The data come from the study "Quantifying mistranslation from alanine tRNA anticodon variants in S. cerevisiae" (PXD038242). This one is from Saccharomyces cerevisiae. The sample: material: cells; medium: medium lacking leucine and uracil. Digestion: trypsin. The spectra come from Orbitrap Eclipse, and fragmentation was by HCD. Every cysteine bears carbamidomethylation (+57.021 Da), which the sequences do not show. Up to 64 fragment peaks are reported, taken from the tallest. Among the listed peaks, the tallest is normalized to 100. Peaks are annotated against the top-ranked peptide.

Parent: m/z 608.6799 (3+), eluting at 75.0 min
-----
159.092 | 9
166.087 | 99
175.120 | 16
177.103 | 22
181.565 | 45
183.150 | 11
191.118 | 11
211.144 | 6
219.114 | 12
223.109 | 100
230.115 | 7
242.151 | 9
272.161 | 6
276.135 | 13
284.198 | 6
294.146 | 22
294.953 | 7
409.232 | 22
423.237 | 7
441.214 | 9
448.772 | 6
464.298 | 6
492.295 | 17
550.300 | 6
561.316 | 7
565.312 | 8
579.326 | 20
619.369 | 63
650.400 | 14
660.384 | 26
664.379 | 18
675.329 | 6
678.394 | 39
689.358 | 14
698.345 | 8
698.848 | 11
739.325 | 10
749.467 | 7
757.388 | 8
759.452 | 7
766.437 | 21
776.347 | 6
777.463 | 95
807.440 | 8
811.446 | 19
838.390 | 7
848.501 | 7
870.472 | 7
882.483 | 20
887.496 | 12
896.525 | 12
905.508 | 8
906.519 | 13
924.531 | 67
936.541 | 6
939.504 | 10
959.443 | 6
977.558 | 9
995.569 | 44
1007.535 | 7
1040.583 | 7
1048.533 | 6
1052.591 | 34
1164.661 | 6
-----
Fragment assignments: y1 at 175.120 | b2 at 276.135 | y3 at 409.232 | y5 at 619.369 | b6-H2O at 757.388 | y6 at 766.437 | b7-H2O at 870.472 | y7 at 936.541 | b8-H2O at 1040.583 | y9 at 1164.661
Assignment: QFLTK[+42.0106]DLK[+42.0106]FPLPHR (80%)
Measured neutral mass: 1823.018 Da